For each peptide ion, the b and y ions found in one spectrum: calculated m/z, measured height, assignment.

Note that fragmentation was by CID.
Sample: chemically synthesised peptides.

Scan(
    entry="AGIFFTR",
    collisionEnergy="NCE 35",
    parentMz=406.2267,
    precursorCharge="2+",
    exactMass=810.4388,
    peak_list={129.066: (2, "b2+"), 175.119: (5, "y1+"), 242.150: (26, "b3+"), 276.167: (9, "y2+"), 285.655: (2, "y4++"), 342.197: (47, "y5++"), 370.708: (4, "y6++"), 389.218: (22, "b4+"), 423.235: (46, "y3+"), 536.287: (8, "b5+"), 570.303: (100, "y4+"), 637.334: (2, "b6+"), 683.388: (5, "y5+"), 740.409: (3, "y6+")}
)

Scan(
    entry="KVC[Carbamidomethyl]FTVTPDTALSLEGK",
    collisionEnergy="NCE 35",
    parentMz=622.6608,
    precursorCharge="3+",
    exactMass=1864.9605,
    peak_list={204.134: (3, "y2+"), 333.177: (6, "y3+"), 359.211: (4, "y7++"), 368.197: (2, "b6++"), 388.201: (2, "b3+"), 409.735: (6, "y8++"), 418.720: (43, "b7++"), 446.261: (11, "y4+"), 515.774: (100, "y10++"), 524.760: (2, "b9++"), 533.293: (27, "y5+"), 535.270: (4, "b4+"), 566.298: (22, "y11++"), 575.284: (14, "b10++"), 610.803: (26, "b11++"), 615.832: (5, "y12++"), 636.317: (4, "b5+"), 646.377: (32, "y6+"), 666.356: (1, "y13++"), 667.345: (19, "b12++"), 710.861: (13, "b13++"), 717.414: (11, "y7+"), 735.386: (33, "b6+"), 739.891: (2, "y14++"), 767.403: (7, "b14++"), 818.462: (8, "y8+"), 819.906: (5, "y15++"), 831.924: (15, "b15++"), 836.433: (71, "b7+"), 860.435: (3, "b16++"), 933.489: (3, "y9+"), 1030.542: (24, "y10+"), 1048.513: (1, "b9+"), 1131.589: (3, "y11+")}
)

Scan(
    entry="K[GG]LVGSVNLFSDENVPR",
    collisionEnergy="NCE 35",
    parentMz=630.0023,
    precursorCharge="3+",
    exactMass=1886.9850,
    peak_list={228.152: (1, "b3++"), 243.145: (2, "y4++"), 272.172: (48, "y2+"), 300.179: (1, "b5++"), 356.229: (6, "b2+"), 371.240: (8, "y3+"), 406.735: (3, "b7++"), 408.696: (4, "y7++"), 455.298: (8, "b3+"), 463.277: (15, "b8++"), 482.230: (13, "y8++"), 485.283: (9, "y4+"), 512.319: (3, "b4+"), 536.811: (14, "b9++"), 538.772: (4, "y9++"), 580.327: (12, "b10++"), 595.794: (6, "y10++"), 599.351: (4, "b5+"), 614.326: (10, "y5+"), 637.841: (1, "b11++"), 645.328: (1, "y11++"), 688.844: (2, "y12++"), 698.420: (6, "b6+"), 702.362: (8, "b12++"), 717.355: (4, "y13++"), 729.353: (12, "y6+"), 759.383: (11, "b13++"), 766.889: (8, "y14++"), 808.918: (100, "b14++"), 812.462: (10, "b7+"), 816.385: (32, "y7+"), 823.431: (3, "y15++"), 857.444: (2, "b15++"), 925.547: (10, "b8+"), 963.453: (12, "y8+"), 1072.615: (3, "b9+")}
)

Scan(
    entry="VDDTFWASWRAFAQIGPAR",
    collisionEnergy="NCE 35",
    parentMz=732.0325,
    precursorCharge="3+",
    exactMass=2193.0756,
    peak_list={215.103: (2, "b2+"), 321.190: (1, "y6++"), 330.130: (3, "b3+"), 343.209: (10, "y3+"), 356.709: (1, "y7++"), 400.230: (49, "y4+"), 430.243: (3, "y8++"), 431.177: (9, "b4+"), 513.314: (18, "y5+"), 543.812: (10, "y10++"), 578.246: (13, "b5+"), 632.791: (16, "b10++"), 636.852: (19, "y11++"), 641.373: (19, "y6+"), 668.309: (16, "b11++"), 680.368: (46, "y12++"), 712.410: (27, "y7+"), 715.886: (61, "y13++"), 741.844: (4, "b12++"), 764.325: (10, "b6+"), 777.362: (14, "b13++"), 808.926: (100, "y14++"), 835.362: (8, "b7+"), 841.392: (35, "b14++"), 859.478: (9, "y8+"), 882.460: (41, "y15++"), 897.934: (55, "b15++"), 922.394: (3, "b8+"), 926.444: (27, "b16++"), 930.516: (12, "y9+"), 932.984: (10, "y16++"), 974.971: (2, "b17++"), 990.497: (58, "y17++"), 1010.489: (5, "b18++"), 1048.011: (21, "y18++"), 1108.473: (3, "b9+"), 1335.612: (3, "b11+"), 1482.680: (2, "b12+"), 1553.717: (2, "b13+")}
)

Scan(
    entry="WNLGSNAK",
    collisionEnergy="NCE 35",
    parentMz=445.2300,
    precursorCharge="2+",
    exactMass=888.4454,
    peak_list={147.113: (2, "y1+"), 218.150: (5, "y2+"), 301.130: (48, "b2+"), 332.193: (6, "y3+"), 352.190: (2, "y7++"), 414.214: (24, "b3+"), 419.225: (14, "y4+"), 476.246: (69, "y5+"), 589.330: (100, "y6+"), 703.373: (16, "y7+"), 743.347: (2, "b7+")}
)

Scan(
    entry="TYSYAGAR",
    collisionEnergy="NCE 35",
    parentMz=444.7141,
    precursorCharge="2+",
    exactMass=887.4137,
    peak_list={175.119: (2, "y1+"), 265.118: (45, "b2+"), 303.178: (7, "y3+"), 352.150: (4, "b3+"), 374.215: (9, "y4+"), 394.190: (3, "y7++"), 515.214: (2, "b4+"), 537.278: (7, "y5+"), 586.251: (4, "b5+"), 624.310: (100, "y6+")}
)

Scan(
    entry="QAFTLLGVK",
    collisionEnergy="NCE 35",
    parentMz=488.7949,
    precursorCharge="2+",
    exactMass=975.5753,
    peak_list={147.113: (13, "y1+"), 200.103: (14, "b2+"), 246.181: (9, "y2+"), 303.203: (100, "y3+"), 315.713: (4, "y6++"), 347.171: (7, "b3+"), 389.247: (61, "y7++"), 416.287: (83, "y4+"), 424.766: (5, "y8++"), 448.219: (5, "b4+"), 529.371: (73, "y5+"), 561.303: (3, "b5+"), 630.419: (47, "y6+"), 674.387: (3, "b6+"), 731.409: (2, "b7+"), 777.487: (48, "y7+"), 830.477: (5, "b8+"), 848.524: (4, "y8+")}
)

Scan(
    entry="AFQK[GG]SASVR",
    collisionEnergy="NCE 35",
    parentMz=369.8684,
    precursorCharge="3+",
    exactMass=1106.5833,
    peak_list={175.119: (2, "y1+"), 181.113: (3, "y3++"), 216.632: (5, "y4++"), 219.113: (19, "b2+"), 260.148: (6, "y5++"), 274.187: (8, "y2+"), 295.158: (26, "b4++"), 338.674: (24, "b5++"), 347.171: (17, "b3+"), 361.219: (100, "y3+"), 381.217: (14, "y6++"), 417.709: (10, "b7++"), 432.257: (30, "y4+"), 445.246: (25, "y7++"), 467.243: (6, "b8++"), 518.780: (2, "y8++"), 519.289: (18, "y5+"), 589.309: (4, "b4+"), 676.341: (2, "b5+"), 747.378: (2, "b6+")}
)

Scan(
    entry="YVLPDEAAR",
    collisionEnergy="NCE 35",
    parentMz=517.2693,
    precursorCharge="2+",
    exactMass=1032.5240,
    peak_list={263.139: (55, "b2+"), 329.661: (5, "y6++"), 376.223: (31, "b3+"), 386.203: (42, "y7++"), 446.236: (2, "y4+"), 561.263: (2, "y5+"), 658.315: (100, "y6+"), 771.400: (67, "y7+")}
)

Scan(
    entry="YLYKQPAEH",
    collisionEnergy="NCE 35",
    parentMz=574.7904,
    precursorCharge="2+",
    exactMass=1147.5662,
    peak_list={277.155: (38, "b2+"), 285.119: (12, "y2+"), 356.156: (11, "y3+"), 397.216: (1, "b6++"), 432.734: (2, "b7++"), 436.717: (100, "y7++"), 440.218: (16, "b3+"), 453.209: (61, "y4+"), 493.259: (36, "y8++"), 497.256: (12, "b8++"), 568.313: (6, "b4+"), 696.372: (26, "b5+"), 709.363: (34, "y6+"), 793.424: (3, "b6+"), 864.461: (13, "b7+"), 872.426: (78, "y7+"), 985.510: (2, "y8+"), 993.504: (52, "b8+")}
)

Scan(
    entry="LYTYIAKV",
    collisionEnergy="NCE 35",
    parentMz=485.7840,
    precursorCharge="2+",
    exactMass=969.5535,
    peak_list={246.181: (8, "y2+"), 277.155: (34, "b2+"), 317.218: (6, "y3+"), 347.710: (2, "y6++"), 378.202: (12, "b3+"), 427.245: (29, "b7++"), 429.242: (4, "y7++"), 430.302: (11, "y4+"), 541.266: (3, "b4+"), 593.366: (17, "y5+"), 654.350: (7, "b5+"), 694.413: (100, "y6+"), 725.387: (18, "b6+"), 853.482: (23, "b7+"), 857.477: (5, "y7+")}
)

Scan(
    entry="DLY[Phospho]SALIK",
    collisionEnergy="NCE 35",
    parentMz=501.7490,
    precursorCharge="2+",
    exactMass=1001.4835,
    peak_list={147.113: (2, "y1+"), 229.118: (13, "b2+"), 260.197: (11, "y2+"), 373.281: (6, "y3+"), 387.694: (4, "y6++"), 444.318: (10, "y4+"), 472.148: (13, "b3+"), 531.350: (20, "y5+"), 559.180: (1, "b4+"), 630.217: (4, "b5+"), 743.301: (8, "b6+"), 774.380: (100, "y6+"), 856.385: (11, "b7+")}
)